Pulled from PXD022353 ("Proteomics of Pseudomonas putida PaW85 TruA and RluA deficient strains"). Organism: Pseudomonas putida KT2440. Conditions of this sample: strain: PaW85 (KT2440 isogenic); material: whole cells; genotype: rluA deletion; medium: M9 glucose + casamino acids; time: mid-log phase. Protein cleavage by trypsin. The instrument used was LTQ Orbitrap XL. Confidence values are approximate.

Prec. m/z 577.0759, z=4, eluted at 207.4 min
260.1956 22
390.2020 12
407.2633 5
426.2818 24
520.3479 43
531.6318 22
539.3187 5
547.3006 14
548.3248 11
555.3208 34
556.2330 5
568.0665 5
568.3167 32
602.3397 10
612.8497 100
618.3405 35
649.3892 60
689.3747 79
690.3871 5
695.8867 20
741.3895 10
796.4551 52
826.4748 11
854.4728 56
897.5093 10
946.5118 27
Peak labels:
260.1956  y2 +LK
407.2633  y3 +F
520.3479  y4 +L
649.3892  y5 +E
796.4551  y6 +F
897.5093  y7 +T
426.2818  b4
555.3208  b5 +E
741.3895  b7 +EG
854.4728  b8 +I
548.3248  b10(2+) +KL
612.8497  b11(2+) +E
539.3187  b10-18(2+)
695.8867  b13-18(2+)
826.4748  a8
390.2020  internal FEL
Proposed sequence: RLGVEEGIKLEPSTFELFLK
P(correct): 99%
Formula: C107H173N25O31
Precursor mass error: +0.7 ppm
Bond coverage: 12 of 19
Organism: Pseudomonas putida
Residues the ladder does not order: R1-V4, E6-G7, K9-L10, P12-S13, L19-K20